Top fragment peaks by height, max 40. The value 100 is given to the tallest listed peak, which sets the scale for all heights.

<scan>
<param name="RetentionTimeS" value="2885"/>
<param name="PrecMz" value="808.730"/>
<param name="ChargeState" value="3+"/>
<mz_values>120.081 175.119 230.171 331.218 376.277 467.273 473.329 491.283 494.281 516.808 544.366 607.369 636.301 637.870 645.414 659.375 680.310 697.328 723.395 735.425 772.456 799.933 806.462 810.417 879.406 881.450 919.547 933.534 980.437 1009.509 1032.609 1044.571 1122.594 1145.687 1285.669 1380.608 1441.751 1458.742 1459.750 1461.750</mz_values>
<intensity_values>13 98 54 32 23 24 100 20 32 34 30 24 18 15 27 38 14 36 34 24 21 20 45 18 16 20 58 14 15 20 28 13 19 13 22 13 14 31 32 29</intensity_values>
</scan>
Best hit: (+229.16)-NFPAIGGTGPTSDTGWGC(+57.02)MLR
Confidence: probable
PTMs: a TMT 6/10/11-plex tag on the N-terminus and carbamidomethylation on C18 | Molecular formula: C102[13C]4H163N28[15N]O32S2 | Monoisotopic mass: 2423.1565 Da | Intensity explained: 28% | Cleavages seen: 8 of 20 | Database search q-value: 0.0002 | From protein: Cysteine protease ATG4B (Atg4b, A0A0G2QC33) | Species: Rattus norvegicus
What each peak is: F immonium at 120.08; y1 at 175.12; tag ion at 230.17; b2 at 491.28; y5 at 636.30; b4 at 659.38; b5 at 772.46; y7 at 879.41; y8 at 980.44; b9 at 1044.57; y12 at 1380.61

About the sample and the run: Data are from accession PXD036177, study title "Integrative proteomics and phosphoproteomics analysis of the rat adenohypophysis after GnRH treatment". Source species: Rattus norvegicus. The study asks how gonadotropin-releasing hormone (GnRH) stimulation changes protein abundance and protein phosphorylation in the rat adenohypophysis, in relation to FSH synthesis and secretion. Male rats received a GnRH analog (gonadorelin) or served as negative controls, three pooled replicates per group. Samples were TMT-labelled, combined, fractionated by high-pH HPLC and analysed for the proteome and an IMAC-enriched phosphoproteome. Sample details: material: adenohypophysis; multiplexed conditions: negative control and GnRH (gonadorelin) treated. For digestion, trypsin was used. The mass spectrometer used was Q Exactive HF, with HCD as the fragmentation method.